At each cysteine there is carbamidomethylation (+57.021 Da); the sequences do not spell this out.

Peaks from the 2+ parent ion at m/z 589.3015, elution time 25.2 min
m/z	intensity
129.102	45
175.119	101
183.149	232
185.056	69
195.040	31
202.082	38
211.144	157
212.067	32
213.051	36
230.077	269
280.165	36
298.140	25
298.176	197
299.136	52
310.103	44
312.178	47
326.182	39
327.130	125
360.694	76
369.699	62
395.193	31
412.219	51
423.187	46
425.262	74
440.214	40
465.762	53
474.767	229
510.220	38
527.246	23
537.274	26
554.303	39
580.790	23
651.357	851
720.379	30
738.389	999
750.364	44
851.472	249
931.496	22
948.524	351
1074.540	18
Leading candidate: DNPLSPEIHR
Chance of being right: 99%
Competing matches: n/a
Mass error: -0.2 ppm
Matched intensity: 95%
Organism: Flavobacterium johnsoniae
Fragment annotation: 738.39 [y6+] | 651.36 [y5+] | 948.52 [y8+] | 230.08 [b2+] | 851.47 [y7+] | 183.15 [PL-CO internal] | 474.77 [y8++] | 298.18 [PLS internal] | 211.14 [PL internal] | 327.13 [b3+] | 175.12 [y1+] | 360.69 [y6-H2O++] | 425.26 [y3+] | 369.70 [y6++] | 465.76 [y8-H2O++] | 299.14 [a3+] | 412.22 [a4+] | 312.18 [y2+] | 423.19 [b4-NH3+] | 310.10 [b3-NH3+] | 440.21 [b4+] | 326.18 [y5++] | 554.30 [y4+] | 202.08 [a2+] | 510.22 [b5-NH3+] | 213.05 [b2-NH3+] | 280.17 [PLS-H2O internal] | 212.07 [b2-H2O+] | 720.38 [y6-H2O+] | 537.27 [y4-NH3+] | 527.25 [b5+] | 580.79 [precursor-NH3++] | 931.50 [y8-NH3+]

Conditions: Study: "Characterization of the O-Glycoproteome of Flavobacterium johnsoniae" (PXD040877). Species sampled: Flavobacterium johnsoniae UW101. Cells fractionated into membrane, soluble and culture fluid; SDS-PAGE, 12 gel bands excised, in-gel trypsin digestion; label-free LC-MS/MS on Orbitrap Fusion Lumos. Experimental condition: strain: UW101; extract: SDS-PAGE gel bands, trypsin digest. Cleavage enzyme: trypsin. Instrument for these spectra: Orbitrap Fusion Lumos.